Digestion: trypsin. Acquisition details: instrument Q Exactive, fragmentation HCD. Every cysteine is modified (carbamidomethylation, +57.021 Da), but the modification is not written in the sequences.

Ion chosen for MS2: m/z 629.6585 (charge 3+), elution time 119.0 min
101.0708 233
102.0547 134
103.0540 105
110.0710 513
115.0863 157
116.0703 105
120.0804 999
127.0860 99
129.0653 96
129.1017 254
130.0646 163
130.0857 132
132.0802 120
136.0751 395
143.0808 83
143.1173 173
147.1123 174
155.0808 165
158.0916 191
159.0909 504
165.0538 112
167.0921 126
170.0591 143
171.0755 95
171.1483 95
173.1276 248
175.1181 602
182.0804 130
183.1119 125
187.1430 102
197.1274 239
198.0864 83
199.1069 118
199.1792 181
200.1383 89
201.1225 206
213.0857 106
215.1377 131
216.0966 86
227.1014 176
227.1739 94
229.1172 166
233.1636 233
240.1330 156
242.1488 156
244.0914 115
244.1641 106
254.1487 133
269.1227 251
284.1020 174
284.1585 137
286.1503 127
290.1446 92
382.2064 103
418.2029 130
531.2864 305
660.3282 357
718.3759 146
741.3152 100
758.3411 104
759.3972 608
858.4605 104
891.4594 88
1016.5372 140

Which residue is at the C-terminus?
Arginine, R.

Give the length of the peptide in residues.
16 residues long.

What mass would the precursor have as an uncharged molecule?
The expression (m/z − 1.00728) × 3 evaluates to 1885.954 Da.

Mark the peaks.
imm. Q	101.07
imm. E	102.05
y1-NH3+	158.09
imm. W	159.09
y1+	175.12
b2-NH3+	284.10
y2+	290.14
y3+	418.20
y4+	531.29
y5+	660.33
b6-NH3+	741.32
b6+	758.34
y6+	759.40
y7+	858.46
y9+	1016.54

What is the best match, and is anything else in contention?
WNTENLLGTVVEIQDR (confidence 0.99)

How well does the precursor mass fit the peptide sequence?
Theoretical m/z 629.6584; mass error +0.1 ppm.